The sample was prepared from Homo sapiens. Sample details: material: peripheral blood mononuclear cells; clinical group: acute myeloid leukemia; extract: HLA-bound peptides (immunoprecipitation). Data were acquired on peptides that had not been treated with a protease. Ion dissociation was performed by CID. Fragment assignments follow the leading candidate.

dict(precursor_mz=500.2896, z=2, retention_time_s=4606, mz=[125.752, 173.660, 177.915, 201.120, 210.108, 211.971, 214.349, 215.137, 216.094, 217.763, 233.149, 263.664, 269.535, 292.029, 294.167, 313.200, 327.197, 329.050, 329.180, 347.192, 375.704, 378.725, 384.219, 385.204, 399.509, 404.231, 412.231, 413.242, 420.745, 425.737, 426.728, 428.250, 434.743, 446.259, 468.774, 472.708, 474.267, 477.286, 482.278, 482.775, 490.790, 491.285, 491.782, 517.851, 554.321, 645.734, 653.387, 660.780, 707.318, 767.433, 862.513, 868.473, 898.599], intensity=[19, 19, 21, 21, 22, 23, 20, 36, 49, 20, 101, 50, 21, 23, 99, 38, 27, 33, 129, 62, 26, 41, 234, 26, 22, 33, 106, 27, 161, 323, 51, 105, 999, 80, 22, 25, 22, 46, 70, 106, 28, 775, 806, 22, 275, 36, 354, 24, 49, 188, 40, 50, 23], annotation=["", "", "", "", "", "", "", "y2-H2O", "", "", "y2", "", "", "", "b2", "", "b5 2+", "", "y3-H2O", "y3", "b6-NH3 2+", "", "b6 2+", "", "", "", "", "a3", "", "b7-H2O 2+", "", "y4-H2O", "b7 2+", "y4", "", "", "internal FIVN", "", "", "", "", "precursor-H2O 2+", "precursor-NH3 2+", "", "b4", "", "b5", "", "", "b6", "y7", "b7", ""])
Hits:
* HRFIVNTL (confidence 99%)
Molecular formula: C46H74N14O11
Mass error: -1.5 ppm
Matched intensity: 79%
Cleavages seen: 6 of 7
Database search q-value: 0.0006
Protein match: Replication protein A 70 kDa DNA-binding subunit (RPA1, P27694)
Location: 80-87
Organism: Homo sapiens
Neutral mass: 998.565 Da
Stretches of unproven order: F3-I4